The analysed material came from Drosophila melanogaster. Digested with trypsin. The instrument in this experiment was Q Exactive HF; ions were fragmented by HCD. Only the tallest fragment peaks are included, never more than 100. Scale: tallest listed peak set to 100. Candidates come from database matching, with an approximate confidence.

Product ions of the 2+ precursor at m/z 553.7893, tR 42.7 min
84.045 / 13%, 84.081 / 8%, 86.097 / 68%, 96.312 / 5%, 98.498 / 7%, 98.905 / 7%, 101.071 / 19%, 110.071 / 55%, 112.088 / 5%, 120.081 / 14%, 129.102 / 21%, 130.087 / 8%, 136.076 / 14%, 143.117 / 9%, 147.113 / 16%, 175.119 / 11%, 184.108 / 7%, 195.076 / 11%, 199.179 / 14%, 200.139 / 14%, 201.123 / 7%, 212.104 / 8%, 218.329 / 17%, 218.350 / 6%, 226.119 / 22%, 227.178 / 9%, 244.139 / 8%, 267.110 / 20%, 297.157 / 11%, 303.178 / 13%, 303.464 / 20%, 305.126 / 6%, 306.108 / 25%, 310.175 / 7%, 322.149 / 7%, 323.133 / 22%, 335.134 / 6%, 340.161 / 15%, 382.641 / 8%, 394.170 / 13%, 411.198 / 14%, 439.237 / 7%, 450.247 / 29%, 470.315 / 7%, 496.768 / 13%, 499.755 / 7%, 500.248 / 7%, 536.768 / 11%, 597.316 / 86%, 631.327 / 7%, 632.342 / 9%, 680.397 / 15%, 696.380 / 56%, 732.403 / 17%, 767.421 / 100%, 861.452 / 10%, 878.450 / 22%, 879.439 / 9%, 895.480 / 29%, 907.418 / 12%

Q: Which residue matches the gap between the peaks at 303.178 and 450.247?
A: With a residue mass of 147.068, phenylalanine (F) matches the gap of 147.069.

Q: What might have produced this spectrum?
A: NPQAVFFAGR
Probability correct: 99%

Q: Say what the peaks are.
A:
ion	m/z
y1	175.119
y3	303.178
y4	450.247
y5	597.316
y6	696.380
y7	767.421
y8	895.480
y9(2+)	496.768
b2	212.104
b3	340.161
b4	411.198
y8-NH3	878.450
b2-NH3	195.076
b3-H2O	322.149
b3-NH3	323.133
b4-NH3	394.170
a2	184.108
internal-PQ	226.119
internal-PQA	297.157
imm. Q-NH3	84.045
imm. Q	101.071
imm. R-NH3	112.088
imm. F	120.081